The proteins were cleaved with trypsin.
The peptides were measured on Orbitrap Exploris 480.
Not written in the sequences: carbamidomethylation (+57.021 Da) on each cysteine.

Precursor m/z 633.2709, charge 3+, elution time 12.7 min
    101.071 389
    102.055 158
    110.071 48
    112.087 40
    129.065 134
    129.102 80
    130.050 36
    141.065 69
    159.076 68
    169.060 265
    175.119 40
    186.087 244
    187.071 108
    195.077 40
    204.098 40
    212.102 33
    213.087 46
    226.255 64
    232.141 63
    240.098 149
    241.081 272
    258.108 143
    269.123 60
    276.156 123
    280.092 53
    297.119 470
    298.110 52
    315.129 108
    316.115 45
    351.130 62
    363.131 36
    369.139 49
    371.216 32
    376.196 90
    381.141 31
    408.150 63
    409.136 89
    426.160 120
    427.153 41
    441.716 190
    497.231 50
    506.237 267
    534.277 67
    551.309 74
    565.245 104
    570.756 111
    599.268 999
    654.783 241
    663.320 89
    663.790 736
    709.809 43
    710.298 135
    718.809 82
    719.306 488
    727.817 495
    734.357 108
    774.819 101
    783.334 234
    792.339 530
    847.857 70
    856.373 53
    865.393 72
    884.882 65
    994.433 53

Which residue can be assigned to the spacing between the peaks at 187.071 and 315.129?
Observed 128.058, residue mass 128.059, matched to glutamine (Q).

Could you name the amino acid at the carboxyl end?
R (arginine).

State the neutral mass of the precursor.
It is 1896.791 Da, since (m/z − 1.00728) × 3 gives that value.

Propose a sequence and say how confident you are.
EGQEQEGEEMAEYRGR 99%

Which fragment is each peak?
Q immonium: 101.071
a1: 102.055
R-17 immonium: 112.087
a2: 159.076
b2-18: 169.060
y1: 175.119
internal-GQ: 186.087
b2: 187.071
y2: 232.141
internal-QE-18: 240.098
internal-QE: 258.108
y4^2+: 276.156
b3-18: 297.119
b3: 315.129
internal-EGE: 316.115
y3-17: 371.216
y6^2+: 376.196
b4-18: 426.160
y7^2+: 441.716
y8-18^2+: 497.231
y8^2+: 506.237
y4-17: 534.277
y4: 551.309
y9^2+: 570.756
y10^2+: 599.268
y11-18^2+: 654.783
y5-17: 663.320
y11^2+: 663.790
y12-18^2+: 718.809
y12-17^2+: 719.306
y12^2+: 727.817
y6-17: 734.357
y13-18^2+: 783.334
y13^2+: 792.339
y14-17^2+: 847.857
y14^2+: 856.373
y7-17: 865.393
y15^2+: 884.882
y8-17: 994.433

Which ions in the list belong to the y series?
y1, y2, y4, y6, y7, y8, y9, y10, y11, y12, y13, y14 and y15.